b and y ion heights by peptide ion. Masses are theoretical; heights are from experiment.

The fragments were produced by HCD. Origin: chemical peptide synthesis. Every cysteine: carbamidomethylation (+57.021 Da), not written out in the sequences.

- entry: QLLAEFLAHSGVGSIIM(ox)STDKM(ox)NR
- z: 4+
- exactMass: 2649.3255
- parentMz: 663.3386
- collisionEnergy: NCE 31
175.119   0.101 = y1
242.150   0.224 = b2
282.650   0.178 = y4^2
355.234   0.149 = b3
507.721   0.076 = y8^2
588.950   0.274 = y16^3
612.629   0.080 = y17^3
650.324   0.189 = y18^3
692.832   0.210 = y12^2
699.347   0.445 = y19^3
742.361   0.522 = y20^3
742.366   0.522 = y13^2
766.040   1.000 = y21^3
770.877   0.183 = y14^2
803.735   0.686 = y22^3
814.393   0.417 = y15^2
867.399   0.182 = y7
882.922   0.345 = y16^2
918.441   0.198 = y17^2
1014.434   0.167 = y8

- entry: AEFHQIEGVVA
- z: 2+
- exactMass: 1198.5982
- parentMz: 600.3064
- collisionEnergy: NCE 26
189.123   0.398 = y2
201.087   0.012 = b2
288.192   0.005 = y3
345.213   0.004 = y4
428.203   0.010 = b7^2
456.714   0.110 = b8^2
474.256   0.004 = y5
485.214   0.025 = b4
506.248   0.120 = b9^2
555.783   0.009 = b10^2
613.273   0.073 = b5
726.357   0.098 = b6
855.400   0.111 = b7
912.421   0.449 = b8
1011.489   1.000 = b9
1110.558   0.023 = b10

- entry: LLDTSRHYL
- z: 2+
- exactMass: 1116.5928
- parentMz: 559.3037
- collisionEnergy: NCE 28
132.102   0.019 = y1
227.175   0.175 = b2
295.165   0.142 = y2
342.202   0.069 = b3
343.695   0.003 = b6^2
388.706   0.080 = y6^2
412.225   0.123 = b7^2
432.224   0.028 = y3
443.250   0.008 = b4
446.220   0.190 = y7^2
493.756   0.226 = b8^2
502.762   0.540 = y8^2
588.325   0.022 = y4
675.357   0.102 = y5
686.383   0.069 = b6
776.405   0.236 = y6
823.442   0.267 = b7
891.432   1.000 = y7
986.505   0.019 = b8
1004.516   0.198 = y8

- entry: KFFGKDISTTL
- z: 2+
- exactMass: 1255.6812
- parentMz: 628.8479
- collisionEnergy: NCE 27
132.102   0.093 = y1
233.150   0.916 = y2
276.171   0.418 = b2
334.197   0.105 = y3
418.737   0.031 = b7^2
421.229   0.080 = y4
423.239   0.213 = b3
480.261   0.041 = b4
512.777   0.171 = b9^2
534.313   0.055 = y5
563.301   0.533 = b10^2
608.355   0.193 = b5
649.340   0.037 = y6
723.382   0.139 = b6
777.435   0.054 = y7
834.457   0.267 = y8
836.466   0.348 = b7
923.499   0.377 = b8
981.525   1.000 = y9
1024.546   0.543 = b9
1125.594   0.119 = b10
1128.594   0.914 = y10

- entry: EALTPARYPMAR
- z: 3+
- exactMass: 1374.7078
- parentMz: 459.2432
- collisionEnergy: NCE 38
175.119   0.413 = y1
201.087   0.068 = b2
237.628   0.014 = y4^2
246.156   0.042 = y2
377.197   0.044 = y3
397.211   0.127 = y6^2
415.219   0.018 = b4
432.729   0.191 = y7^2
474.249   0.217 = y4
481.255   1.000 = y8^2
500.267   0.021 = b9^2
531.779   0.200 = y9^2
588.321   0.123 = y10^2
623.840   0.050 = y11^2
637.313   0.173 = y5
902.473   0.014 = b8

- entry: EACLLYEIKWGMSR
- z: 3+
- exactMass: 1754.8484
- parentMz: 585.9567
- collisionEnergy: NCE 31
175.119   0.158 = y1
201.087   0.092 = b2
361.118   0.073 = b3
382.697   0.134 = y6^2
439.239   0.158 = y7^2
450.213   0.430 = y4
503.761   0.168 = y8^2
585.292   1.000 = y9^2
636.292   0.838 = y5
641.834   0.905 = y10^2
698.376   0.566 = y11^2
764.387   0.381 = y6
778.392   0.257 = y12^2
877.471   0.240 = y7
1006.514   0.172 = y8
1169.577   0.123 = y9
1282.661   0.057 = y10

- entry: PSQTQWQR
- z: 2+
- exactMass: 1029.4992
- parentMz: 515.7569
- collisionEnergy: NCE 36
175.119   0.256 = y1
185.092   0.174 = b2
303.178   0.110 = y2
313.151   0.051 = b3
414.198   0.024 = b4
489.257   0.268 = y3
542.257   0.007 = b5
617.315   0.246 = y4
718.363   0.542 = y5
728.336   0.015 = b6
846.422   0.324 = y6
856.395   0.007 = b7
933.454   1.000 = y7

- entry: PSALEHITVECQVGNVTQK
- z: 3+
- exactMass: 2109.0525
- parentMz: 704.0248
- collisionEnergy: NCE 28
147.113   0.089 = y1
185.092   0.094 = b2
256.129   0.054 = b3
275.171   0.080 = y2
318.161   0.095 = b6^2
369.213   0.011 = b4
373.214   0.013 = y7^2
374.703   0.084 = b7^2
376.219   0.219 = y3
425.227   0.235 = b8^2
437.243   0.022 = y8^2
474.761   0.085 = b9^2
475.287   0.063 = y4
498.256   0.061 = b5
517.258   0.103 = y9^2
539.282   0.251 = b10^2
589.330   0.083 = y5
619.298   0.168 = b11^2
631.314   0.020 = y11^2
635.315   0.229 = b6
646.352   1.000 = y6
683.327   0.373 = b12^2
732.861   0.103 = b13^2
745.420   0.506 = y7
748.399   0.163 = b7
806.909   0.061 = y14^2
818.393   0.091 = b15^2
849.446   0.141 = b8
867.928   0.021 = b16^2
871.431   0.017 = y15^2
873.479   0.170 = y8
918.451   0.015 = b17^2
927.973   0.022 = y16^2
948.515   0.142 = b9
963.491   0.117 = y17^2
982.481   0.014 = b18^2
1007.007   0.245 = y18^2
1033.510   0.208 = y9
1077.557   0.219 = b10
1162.552   0.160 = y10
1237.588   0.076 = b11
1261.620   0.069 = y11
1362.668   0.095 = y12
1365.647   0.060 = b12

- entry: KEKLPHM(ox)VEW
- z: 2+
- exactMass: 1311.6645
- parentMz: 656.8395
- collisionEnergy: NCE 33
205.097   0.419 = y1
258.145   0.257 = b2
334.140   0.221 = y2
367.221   0.162 = b6^2
386.240   0.320 = b3
440.739   0.474 = b7^2
490.273   0.559 = b8^2
499.324   0.827 = b4
554.795   0.840 = b9^2
580.244   0.109 = y4
717.302   0.283 = y5
733.436   0.243 = b6
814.355   1.000 = y6
880.471   0.111 = b7
979.539   0.206 = b8
1055.534   0.334 = y8
1108.582   0.166 = b9
1184.577   0.192 = y9